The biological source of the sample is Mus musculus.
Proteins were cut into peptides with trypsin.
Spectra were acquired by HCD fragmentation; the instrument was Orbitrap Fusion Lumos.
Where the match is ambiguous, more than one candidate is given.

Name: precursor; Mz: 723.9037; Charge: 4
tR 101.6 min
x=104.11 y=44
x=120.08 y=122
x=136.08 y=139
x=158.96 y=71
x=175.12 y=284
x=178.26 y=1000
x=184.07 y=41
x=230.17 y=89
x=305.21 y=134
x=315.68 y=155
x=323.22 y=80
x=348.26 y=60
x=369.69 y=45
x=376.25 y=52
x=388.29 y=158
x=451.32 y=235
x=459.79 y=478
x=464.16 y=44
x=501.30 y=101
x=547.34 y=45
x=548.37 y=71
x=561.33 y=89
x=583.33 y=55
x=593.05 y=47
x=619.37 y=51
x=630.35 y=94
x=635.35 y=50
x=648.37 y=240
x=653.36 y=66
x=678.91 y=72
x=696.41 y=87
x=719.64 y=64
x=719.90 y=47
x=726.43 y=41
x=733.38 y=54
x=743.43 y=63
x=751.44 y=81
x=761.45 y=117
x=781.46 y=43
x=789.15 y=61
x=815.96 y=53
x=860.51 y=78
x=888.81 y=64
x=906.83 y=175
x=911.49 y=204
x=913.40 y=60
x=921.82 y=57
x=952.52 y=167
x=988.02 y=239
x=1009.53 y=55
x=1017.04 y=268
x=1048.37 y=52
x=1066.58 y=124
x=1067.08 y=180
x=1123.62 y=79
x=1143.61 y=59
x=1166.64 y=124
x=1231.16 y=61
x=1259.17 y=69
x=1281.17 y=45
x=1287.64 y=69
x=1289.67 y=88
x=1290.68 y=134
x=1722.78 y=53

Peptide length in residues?
It contains 20 residues.

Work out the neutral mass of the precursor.
Neutral mass: 2891.586 Da; formula: (m/z − 1.00728) × 4.

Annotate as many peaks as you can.
  175.12 y1
  305.21 tag ion
  348.26 a1
  376.25 b1
  459.79 y5(2+)
  501.30 y10(3+)
  561.33 b3
  630.35 b4-18
  635.35 y13(3+)
  648.37 b4
  678.91 y9-17(2+)
  719.64 precursor-17(4+)
  719.90 precursor-17(4+) iso1
  743.43 b5-18
  751.44 y10(2+)
  761.45 b5
  815.96 y11(2+)
  860.51 b6
  906.83 b19(3+)
  952.52 y13(2+)
  988.02 b15(2+)
  1017.04 y14(2+)
  1066.58 y15(2+)
  1067.08 y15(2+) iso1
  1166.64 y17(2+)
  1259.17 y19(2+)

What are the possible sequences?
[TMTpro]-AGQSLVEC[Carbamidomethyl]LEQALRDVPK[TMTpro]DR
Reliability: very high

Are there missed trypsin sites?
Count: 2. Location: after R14 and K18.

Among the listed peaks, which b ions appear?
b1, b3, b4, b5, b6, b15 and b19.

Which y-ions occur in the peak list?
y1, y5, y10, y11, y13, y14, y15, y17 and y19.